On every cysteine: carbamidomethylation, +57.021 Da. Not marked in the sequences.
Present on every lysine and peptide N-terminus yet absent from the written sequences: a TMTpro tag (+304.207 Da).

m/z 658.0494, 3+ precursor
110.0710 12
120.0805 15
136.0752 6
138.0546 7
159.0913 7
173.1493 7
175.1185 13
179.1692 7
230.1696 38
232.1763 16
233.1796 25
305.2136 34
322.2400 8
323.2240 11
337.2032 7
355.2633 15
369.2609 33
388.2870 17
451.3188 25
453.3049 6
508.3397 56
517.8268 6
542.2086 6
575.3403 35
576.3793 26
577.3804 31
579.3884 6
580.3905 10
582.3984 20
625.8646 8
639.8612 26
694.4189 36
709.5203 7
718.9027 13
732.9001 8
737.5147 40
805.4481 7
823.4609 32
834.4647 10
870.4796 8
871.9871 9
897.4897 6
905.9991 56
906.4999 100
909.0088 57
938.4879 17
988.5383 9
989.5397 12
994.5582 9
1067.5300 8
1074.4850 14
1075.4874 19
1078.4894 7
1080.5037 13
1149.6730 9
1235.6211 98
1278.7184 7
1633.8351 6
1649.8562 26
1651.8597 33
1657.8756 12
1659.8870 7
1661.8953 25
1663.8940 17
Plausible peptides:
1) KPAEDEWGK, secure
Calculated mass: 1971.1247 Da | Precursor mass error: +0.8 ppm | Matched intensity: 40% | Backbone bonds with an ion: 7 of 8 | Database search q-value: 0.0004 | Protein's organism: Homo sapiens | Precursor neutral mass: 1971.126 Da
Annotation: {"W immonium": 159.0913, "whole tag": 305.2136, "b(1)^2": 369.2609, "y(1)": 451.3188, "b(3)^2": 453.3049, "y(2)": 508.3397, "b(4)^2": 517.8268, "PAEDE internal": 542.2086, "b(5)^2": 575.3403, "b(6)^2": 639.8612, "y(3)": 694.4189, "a(1)": 709.5203, "b(7)^2": 732.9001, "b(1)": 737.5147, "y(4)-H2O": 805.4481, "y(4)": 823.4609, "y(5)": 938.4879, "y(6)": 1067.5300, "b(5)": 1149.6730, "y(8)": 1235.6211, "b(6)": 1278.7184}

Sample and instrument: The biological material was derived from Homo sapiens. The digest was prepared with trypsin. These are HCD spectra acquired on Orbitrap Exploris 480.